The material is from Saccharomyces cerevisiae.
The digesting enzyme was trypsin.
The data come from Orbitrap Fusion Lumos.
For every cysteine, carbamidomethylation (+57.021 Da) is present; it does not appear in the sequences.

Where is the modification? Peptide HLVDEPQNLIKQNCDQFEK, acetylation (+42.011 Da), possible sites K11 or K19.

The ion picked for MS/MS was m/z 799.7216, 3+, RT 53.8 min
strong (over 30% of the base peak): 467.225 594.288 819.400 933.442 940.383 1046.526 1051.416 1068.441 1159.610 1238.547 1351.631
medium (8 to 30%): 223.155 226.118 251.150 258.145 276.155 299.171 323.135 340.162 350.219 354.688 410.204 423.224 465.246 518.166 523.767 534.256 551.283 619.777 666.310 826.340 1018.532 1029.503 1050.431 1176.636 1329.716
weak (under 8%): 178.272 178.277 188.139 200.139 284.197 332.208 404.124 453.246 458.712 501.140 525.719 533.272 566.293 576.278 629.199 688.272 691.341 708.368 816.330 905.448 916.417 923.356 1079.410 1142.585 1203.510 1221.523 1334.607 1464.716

Assigned site K11: HLVDEPQNLIK[+42.0106]QNCDQFEK. The ions y6 at 826.340, y7 at 940.383 and y8 at 1068.441 fit K11 and not K19.

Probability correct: 0.90
Annotated peaks:
594.288 → b5
1238.547 → y9
933.442 → b8
1046.526 → b9
940.383 → y7
819.400 → b7
1159.610 → b10
1068.441 → y8
1051.416 → y8-NH3
467.225 → b8++
1351.631 → y10
523.767 → b9++
251.150 → b2
826.340 → y6
340.162 → internal PQN
423.224 → y3
465.246 → b4
666.310 → y5
410.204 → b7++
299.171 → internal K[+42.0106]Q
551.283 → y4
619.777 → y9++
226.118 → internal PQ
1018.532 → a9
223.155 → a2
1050.431 → y8-H2O
350.219 → b3
518.166 → internal QNCD
534.256 → y4-NH3
258.145 → y2-H2O
276.155 → y2
1029.503 → b9-NH3
1329.716 → b11
284.197 → internal IK[+42.0106]
332.208 → b3-H2O
923.356 → y7-NH3
576.278 → b5-H2O
1221.523 → y9-NH3
691.341 → b6
566.293 → a5
453.246 → internal PQNL
1142.585 → b10-NH3
905.448 → a8
916.417 → b8-NH3
458.712 → b8-NH3++
525.719 → y8-H2O++
404.124 → internal CDQ
1464.716 → y11
533.272 → y4-H2O
1334.607 → y10-NH3